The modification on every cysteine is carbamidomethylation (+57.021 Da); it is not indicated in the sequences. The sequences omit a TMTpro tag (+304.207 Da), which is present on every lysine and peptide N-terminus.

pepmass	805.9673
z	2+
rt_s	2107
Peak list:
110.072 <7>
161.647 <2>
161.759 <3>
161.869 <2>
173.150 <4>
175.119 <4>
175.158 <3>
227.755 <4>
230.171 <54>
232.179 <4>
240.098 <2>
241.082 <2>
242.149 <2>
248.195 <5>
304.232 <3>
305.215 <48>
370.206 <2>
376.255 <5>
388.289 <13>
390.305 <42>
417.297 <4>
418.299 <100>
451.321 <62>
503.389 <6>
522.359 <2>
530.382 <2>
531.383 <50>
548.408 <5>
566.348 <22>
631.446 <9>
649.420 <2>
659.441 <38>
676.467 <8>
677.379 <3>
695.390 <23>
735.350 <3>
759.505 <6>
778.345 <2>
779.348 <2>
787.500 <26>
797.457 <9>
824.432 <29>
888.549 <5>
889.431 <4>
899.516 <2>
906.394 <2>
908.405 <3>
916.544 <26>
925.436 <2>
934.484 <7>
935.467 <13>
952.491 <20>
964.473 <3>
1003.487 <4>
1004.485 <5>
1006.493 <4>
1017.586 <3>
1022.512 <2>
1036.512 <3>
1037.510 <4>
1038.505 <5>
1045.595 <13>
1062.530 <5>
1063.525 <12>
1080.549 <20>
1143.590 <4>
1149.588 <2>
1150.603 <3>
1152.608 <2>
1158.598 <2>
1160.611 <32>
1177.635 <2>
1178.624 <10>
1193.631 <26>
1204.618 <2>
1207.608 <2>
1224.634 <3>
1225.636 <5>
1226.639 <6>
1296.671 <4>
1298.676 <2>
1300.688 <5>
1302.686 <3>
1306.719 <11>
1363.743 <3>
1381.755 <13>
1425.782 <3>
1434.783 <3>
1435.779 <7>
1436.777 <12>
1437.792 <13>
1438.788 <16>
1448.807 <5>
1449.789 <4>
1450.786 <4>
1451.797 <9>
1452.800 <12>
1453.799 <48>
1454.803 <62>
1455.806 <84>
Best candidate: LLQQEEDK
Estimated confidence: confident, 99%
Chemical formula: C58[13C]14H121N13[15N]4O23
Backbone bonds with an ion: 7 of 7
What each peak is: 451.321 is y1 | 566.348 is y2 | 695.390 is y3 | 824.432 is y4 | 952.491 is y5 | 1080.549 is y6 | 1193.631 is y7 | 418.299 is b1 | 531.383 is b2 | 659.441 is b3 | 787.500 is b4 | 916.544 is b5 | 1045.595 is b6 | 1160.611 is b7 | 677.379 is y3-H2O | 934.484 is y5-H2O | 935.467 is y5-NH3 | 1062.530 is y6-H2O | 1063.525 is y6-NH3 | 899.516 is b5-NH3 | 1143.590 is b7-NH3 | 390.305 is a1 | 503.389 is a2 | 631.446 is a3 | 759.505 is a4 | 888.549 is a5 | 1017.586 is a6 | 797.457 is prec-NH3++ | 242.149 is int(LQ) | 370.206 is int(LQQ) | 305.215 is intact tag

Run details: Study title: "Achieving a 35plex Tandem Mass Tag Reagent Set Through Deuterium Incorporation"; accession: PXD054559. Species: Homo sapiens. Recorded for this sample: material: cells. The proteins were cleaved with trypsin. Precursor fragmentation: HCD.